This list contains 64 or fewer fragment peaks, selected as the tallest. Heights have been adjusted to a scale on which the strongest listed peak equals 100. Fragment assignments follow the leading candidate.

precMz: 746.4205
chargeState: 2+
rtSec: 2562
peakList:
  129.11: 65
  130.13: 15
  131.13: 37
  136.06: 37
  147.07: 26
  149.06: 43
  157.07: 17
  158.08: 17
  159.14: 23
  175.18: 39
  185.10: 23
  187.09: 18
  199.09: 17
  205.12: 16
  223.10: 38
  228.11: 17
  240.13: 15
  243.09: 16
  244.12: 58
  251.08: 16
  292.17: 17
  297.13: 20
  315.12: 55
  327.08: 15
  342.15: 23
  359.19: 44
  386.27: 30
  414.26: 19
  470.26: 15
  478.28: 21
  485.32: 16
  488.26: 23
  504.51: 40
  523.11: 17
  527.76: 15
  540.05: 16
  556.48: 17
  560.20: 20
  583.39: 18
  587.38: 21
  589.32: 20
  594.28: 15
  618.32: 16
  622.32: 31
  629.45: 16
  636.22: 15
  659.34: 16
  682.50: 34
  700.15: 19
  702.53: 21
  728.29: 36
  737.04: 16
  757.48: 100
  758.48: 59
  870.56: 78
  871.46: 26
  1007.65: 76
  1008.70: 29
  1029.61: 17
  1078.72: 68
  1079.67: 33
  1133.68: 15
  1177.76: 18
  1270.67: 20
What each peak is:
175.18	y1 +R
359.19	y3 +PS
488.26	y4 +E
587.38	y5 +V
757.48	y7 +GI
870.56	y8 +L
1007.65	y9 +H
504.51	y9^2+
1078.72	y10 +A
540.05	y10^2+
1177.76	y11 +V
589.32	y11^2+
244.12	b3 +SGV
315.12	b4 +A
414.26	b5 +V
485.32	b6 +A
622.32	b7 +H
1133.68	b12
157.07	y1-H2O
342.15	y3-NH3
470.26	y4-H2O
297.13	b4-H2O
386.27	a5
758.48	y7 isotope
871.46	y8 isotope
1008.70	y9 isotope
1079.67	y10 isotope
Candidates:
- SGVAVAHLGIVEPSR (99%)
Chemical formula: C65H110N20O20 | Share of listed intensity explained: 55% | From protein: V-type proton ATPase proteolipid subunit (Tb08.26N11.630, D6XKU7) | Residues: 37-51 | Measured neutral mass: 1490.826 Da | Stretches of unproven order: S1-V3, G9-I10, P13-S14

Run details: Material from Trypanosoma brucei was analysed. Enzyme used for proteolysis: trypsin. Peptides were fragmented with HCD and the spectra were recorded on Orbitrap Fusion Lumos. Fragment tolerance: 0.5 m/z.